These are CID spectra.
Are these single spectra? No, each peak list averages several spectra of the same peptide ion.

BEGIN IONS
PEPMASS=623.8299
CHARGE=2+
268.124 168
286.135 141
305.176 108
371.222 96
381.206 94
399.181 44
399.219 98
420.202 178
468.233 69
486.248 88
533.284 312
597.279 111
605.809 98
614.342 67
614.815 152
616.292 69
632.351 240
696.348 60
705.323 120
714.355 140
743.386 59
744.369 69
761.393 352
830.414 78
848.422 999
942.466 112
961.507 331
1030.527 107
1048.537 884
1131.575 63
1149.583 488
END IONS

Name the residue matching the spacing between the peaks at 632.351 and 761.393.
Difference 129.042, in line with glutamate (E) (residue mass 129.043).

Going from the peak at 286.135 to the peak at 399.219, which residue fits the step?
Taking the difference yields 113.084, in agreement with leucine or isoleucine (L/I), residue mass 113.084.

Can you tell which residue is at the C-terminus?
Lysine (K).

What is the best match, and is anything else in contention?
PTSLSEVLDASK, probability 99%

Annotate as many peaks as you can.
305.176 -> y3, 420.202 -> y4, 533.284 -> y5, 632.351 -> y6, 761.393 -> y7, 848.422 -> y8, 961.507 -> y9, 1048.537 -> y10, 1149.583 -> y11, 286.135 -> b3, 399.219 -> b4, 486.248 -> b5, 714.355 -> b7, 942.466 -> b9, 614.342 -> y6-H2O, 743.386 -> y7-H2O, 744.369 -> y7-NH3, 830.414 -> y8-H2O, 1030.527 -> y10-H2O, 1131.575 -> y11-H2O, 268.124 -> b3-H2O, 468.233 -> b5-H2O, 597.279 -> b6-H2O, 696.348 -> b7-H2O, 371.222 -> a4, 614.815 -> prec-H2O++

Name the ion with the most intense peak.
The peak at m/z 848.422 is the ion y8, which here means the last 8 residues (SEVLDASK), charge 1+.